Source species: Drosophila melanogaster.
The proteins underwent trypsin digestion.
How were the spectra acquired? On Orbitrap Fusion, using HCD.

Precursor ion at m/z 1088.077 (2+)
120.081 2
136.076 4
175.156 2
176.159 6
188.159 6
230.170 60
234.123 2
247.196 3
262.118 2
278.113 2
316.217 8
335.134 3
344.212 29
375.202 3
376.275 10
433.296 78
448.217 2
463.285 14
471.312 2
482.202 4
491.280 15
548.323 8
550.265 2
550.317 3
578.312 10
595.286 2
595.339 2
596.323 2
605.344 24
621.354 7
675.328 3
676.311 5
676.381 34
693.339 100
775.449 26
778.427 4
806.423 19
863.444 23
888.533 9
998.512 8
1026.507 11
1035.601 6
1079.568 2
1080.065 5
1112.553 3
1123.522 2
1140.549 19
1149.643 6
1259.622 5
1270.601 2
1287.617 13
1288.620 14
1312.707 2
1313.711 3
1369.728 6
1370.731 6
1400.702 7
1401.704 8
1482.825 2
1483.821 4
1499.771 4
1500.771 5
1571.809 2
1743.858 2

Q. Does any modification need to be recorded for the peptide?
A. Yes. To report: a TMT 6/10/11-plex tag on the N-terminus and a TMT 6/10/11-plex tag on K16.

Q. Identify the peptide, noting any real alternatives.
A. [TMT6plex]-NFSDIGYNFIVAGDGK[TMT6plex]
ID confidence: very strong

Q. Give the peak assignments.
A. 120.081 -> imm. F, 136.076 -> imm. Y, 230.170 -> whole tag, 234.123 -> internal-NF-CO, 262.118 -> internal-NF, 278.113 -> internal-YN, 316.217 -> a1, 335.134 -> internal-GYN, 344.212 -> b1, 375.202 -> internal-NFI, 376.275 -> y1, 433.296 -> y2, 448.217 -> internal-IGYN, 463.285 -> a2, 482.202 -> internal-GYNF, 491.280 -> b2, 548.323 -> y3, 550.317 -> a3, 578.312 -> b3, 605.344 -> y4, 675.328 -> b4-H2O, 676.311 -> b4-NH3, 676.381 -> y5, 693.339 -> b4, 775.449 -> y6, 778.427 -> a5, 806.423 -> b5, 863.444 -> b6, 888.533 -> y7, 998.512 -> a7, 1026.507 -> b7, 1035.601 -> y8, 1079.568 -> precursor-NH3^2+, 1080.065 -> precursor-NH3^2+ isotope, 1112.553 -> a8, 1123.522 -> b8-NH3, 1140.549 -> b8, 1149.643 -> y9, 1259.622 -> a9, 1270.601 -> b9-NH3, 1287.617 -> b9, 1288.620 -> b9 isotope, 1312.707 -> y10, 1313.711 -> y10 isotope, 1369.728 -> y11, 1370.731 -> y11 isotope, 1400.702 -> b10, 1401.704 -> b10 isotope, 1482.825 -> y12, 1499.771 -> b11, 1500.771 -> b11 isotope

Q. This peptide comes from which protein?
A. Peptidoglycan-recognition protein SB1 (PGRP-SB1, Q70PY2), residues 84 to 99.

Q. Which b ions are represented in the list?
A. b1, b2, b3, b4, b5, b6, b7, b8, b9, b10 and b11.